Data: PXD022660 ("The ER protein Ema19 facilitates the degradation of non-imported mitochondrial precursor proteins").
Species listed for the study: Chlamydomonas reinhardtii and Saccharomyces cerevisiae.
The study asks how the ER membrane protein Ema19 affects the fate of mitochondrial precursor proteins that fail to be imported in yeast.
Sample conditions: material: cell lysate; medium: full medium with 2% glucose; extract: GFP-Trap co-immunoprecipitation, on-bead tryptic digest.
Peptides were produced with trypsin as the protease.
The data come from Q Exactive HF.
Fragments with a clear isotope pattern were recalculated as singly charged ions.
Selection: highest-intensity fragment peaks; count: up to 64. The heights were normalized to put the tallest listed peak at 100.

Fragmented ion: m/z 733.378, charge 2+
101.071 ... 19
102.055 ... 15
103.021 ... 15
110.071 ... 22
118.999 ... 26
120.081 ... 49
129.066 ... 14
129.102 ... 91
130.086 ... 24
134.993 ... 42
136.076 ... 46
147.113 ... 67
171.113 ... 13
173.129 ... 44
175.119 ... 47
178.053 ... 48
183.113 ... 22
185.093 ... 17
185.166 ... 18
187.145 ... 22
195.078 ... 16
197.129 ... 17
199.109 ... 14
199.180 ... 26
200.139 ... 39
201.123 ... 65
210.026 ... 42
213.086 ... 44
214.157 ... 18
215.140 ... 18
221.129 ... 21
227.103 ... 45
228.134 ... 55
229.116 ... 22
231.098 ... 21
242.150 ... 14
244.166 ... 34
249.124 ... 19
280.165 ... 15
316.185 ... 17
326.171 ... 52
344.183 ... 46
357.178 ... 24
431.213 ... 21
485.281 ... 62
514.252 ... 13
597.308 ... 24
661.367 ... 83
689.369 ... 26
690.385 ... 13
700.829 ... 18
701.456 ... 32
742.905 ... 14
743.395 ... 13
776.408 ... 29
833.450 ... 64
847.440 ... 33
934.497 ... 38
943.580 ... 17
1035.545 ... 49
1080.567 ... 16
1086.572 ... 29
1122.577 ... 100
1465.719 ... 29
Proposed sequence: [Acetyl]-STISTTTAPEFIR 0.99
Modified residues: acetylation on the N-terminus
Calculated monoisotopic mass: 1464.7460 Da
Intensity explained: 32%
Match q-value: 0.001
Source protein: RNA polymerase II nuclear localization protein IWR1 (IWR1, Q07532)
Location: 2-14
Interpreted peaks:
102.055,a_1
120.081,imm(F)
175.119,y_1
213.086,b_2-H2O
231.098,b_2
316.185,a_3
326.171,b_3-H2O
344.183,b_3
431.213,b_4
514.252,b_5-H2O
661.367,y_5
833.450,y_7
934.497,y_8
1035.545,y_9
1122.577,y_10